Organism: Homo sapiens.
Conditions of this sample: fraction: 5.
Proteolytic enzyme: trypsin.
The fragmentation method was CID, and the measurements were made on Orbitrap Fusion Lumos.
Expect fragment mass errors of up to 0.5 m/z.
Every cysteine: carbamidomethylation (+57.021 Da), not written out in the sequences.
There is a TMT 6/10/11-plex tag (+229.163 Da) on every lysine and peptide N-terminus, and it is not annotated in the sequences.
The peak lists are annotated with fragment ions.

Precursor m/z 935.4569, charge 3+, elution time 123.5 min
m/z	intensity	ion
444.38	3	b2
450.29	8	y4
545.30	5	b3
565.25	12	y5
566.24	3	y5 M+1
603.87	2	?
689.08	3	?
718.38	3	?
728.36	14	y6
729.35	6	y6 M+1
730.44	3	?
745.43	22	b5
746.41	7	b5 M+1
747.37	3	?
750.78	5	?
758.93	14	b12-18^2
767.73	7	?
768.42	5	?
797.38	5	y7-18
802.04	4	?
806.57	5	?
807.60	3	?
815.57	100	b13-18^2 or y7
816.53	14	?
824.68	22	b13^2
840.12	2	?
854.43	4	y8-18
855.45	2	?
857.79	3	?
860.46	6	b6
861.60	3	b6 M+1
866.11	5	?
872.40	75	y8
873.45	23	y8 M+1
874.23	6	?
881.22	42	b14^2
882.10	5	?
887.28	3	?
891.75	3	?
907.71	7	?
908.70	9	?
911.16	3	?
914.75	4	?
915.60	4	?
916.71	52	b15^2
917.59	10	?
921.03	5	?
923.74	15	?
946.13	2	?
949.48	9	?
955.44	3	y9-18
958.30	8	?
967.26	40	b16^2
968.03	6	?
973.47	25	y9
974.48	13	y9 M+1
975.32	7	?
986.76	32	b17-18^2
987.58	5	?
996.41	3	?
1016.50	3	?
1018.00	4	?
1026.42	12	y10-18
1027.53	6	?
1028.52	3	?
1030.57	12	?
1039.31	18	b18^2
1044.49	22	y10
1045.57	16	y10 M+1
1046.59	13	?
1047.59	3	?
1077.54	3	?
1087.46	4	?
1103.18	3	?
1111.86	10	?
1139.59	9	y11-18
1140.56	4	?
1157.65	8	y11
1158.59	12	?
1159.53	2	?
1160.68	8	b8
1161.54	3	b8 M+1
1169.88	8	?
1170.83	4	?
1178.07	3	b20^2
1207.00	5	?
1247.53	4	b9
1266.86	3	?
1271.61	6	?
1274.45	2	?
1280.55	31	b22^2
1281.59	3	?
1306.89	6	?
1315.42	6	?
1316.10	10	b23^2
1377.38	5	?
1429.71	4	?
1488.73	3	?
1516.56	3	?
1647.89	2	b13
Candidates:
#1 DVTSLDWNSEGTLLATGSYDGFAR (prob. 0.99)
Mods: only the fixed ones
Calculated monoisotopic mass: 2803.3504 Da
Precursor mass error: -0.5 ppm
Matched intensity: 68%
Bonds covered: 15 of 23
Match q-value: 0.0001
Protein match: F-box-like/WD repeat-containing protein TBL1XR1 (TBL1XR1, Q9BZK7)
Protein positions: 227-250
Organism: Homo sapiens
Observed mass: 2803.349 Da
Residues the ladder does not order: D1-V2, S4-L5, W7-N8, E10-L13, G17-S18, G21-F22